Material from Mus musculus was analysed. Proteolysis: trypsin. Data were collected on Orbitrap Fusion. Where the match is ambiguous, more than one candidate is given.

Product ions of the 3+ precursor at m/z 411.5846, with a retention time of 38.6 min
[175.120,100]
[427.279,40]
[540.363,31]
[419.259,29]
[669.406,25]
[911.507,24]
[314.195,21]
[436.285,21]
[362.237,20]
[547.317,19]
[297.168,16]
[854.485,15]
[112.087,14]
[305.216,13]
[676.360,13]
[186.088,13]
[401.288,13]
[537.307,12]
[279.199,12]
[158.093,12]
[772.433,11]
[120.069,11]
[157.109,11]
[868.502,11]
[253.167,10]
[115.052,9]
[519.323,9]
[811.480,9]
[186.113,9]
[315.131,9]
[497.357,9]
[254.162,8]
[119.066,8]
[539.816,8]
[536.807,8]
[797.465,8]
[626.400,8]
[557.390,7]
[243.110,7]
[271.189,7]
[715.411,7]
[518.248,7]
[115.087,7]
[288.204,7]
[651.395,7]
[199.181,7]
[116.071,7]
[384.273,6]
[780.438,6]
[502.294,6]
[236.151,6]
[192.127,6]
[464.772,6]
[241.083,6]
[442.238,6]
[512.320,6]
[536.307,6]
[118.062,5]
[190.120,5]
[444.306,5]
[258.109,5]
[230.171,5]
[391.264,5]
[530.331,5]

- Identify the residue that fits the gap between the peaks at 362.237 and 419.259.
  Difference 57.022, in line with glycine (G) (residue mass 57.021).

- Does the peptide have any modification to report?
  Affirmative: a TMTpro tag on the N-terminus.

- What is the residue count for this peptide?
  Number of residues: 8.

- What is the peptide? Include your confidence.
  #1 [TMTpro]-GGQELIRR (confidence 99%)

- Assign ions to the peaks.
  175.12 = y1 | 427.28 = y3-17 | 540.36 = y4-17 | 419.26 = b2 | 669.41 = y5-17 | 314.20 = y2-17 | 362.24 = b1 | 547.32 = b3 | 854.49 = y7-17 | 112.09 = imm R-17 | 305.22 = cleaved tag | 676.36 = b4 | 186.09 = GQ internal | 279.20 = y4^2 | 158.09 = y1-17 | 157.11 = y1-18 | 519.32 = a3 | 315.13 = GQE internal | 797.47 = y6-17 | 557.39 = y4 | 512.32 = ELIR internal | 444.31 = y3 | 258.11 = QE internal | 391.26 = a2

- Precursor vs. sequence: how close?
  From the calculated m/z, 411.5847, an error of -0.2 ppm follows.

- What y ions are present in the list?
  y1, y3 and y4.

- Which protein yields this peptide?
  Intercellular adhesion molecule 5 (Icam5, Q60625), residues 160 to 167.